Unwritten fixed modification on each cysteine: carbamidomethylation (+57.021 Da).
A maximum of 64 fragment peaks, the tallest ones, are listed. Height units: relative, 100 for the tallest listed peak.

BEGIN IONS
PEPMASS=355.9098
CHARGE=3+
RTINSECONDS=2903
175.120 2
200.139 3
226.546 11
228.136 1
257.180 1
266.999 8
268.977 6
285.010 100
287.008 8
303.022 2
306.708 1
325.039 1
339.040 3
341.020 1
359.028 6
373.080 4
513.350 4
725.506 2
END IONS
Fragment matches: 175.120 [y1], 200.139 [a2], 228.136 [b2], 257.180 [y4^2+], 513.350 [y4], 725.506 [y6]
Best candidate: LNILVPIKR [strong, 90%]
Calculated monoisotopic mass: 1064.7070 Da | Intensity explained: 8% | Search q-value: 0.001 | Protein match: Probable electron transfer flavoprotein subunit beta (FOMPIDRAFT_161351, S8EAK0) | Precursor neutral mass: 1064.708 Da | Cleavage: one end was not made by the enzyme | Order taken from the database: L1-N2, L4-V5, P6-K8

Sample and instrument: Biological source: Fomitopsis pinicola. Protease: trypsin. Spectra from Orbitrap Exploris 480.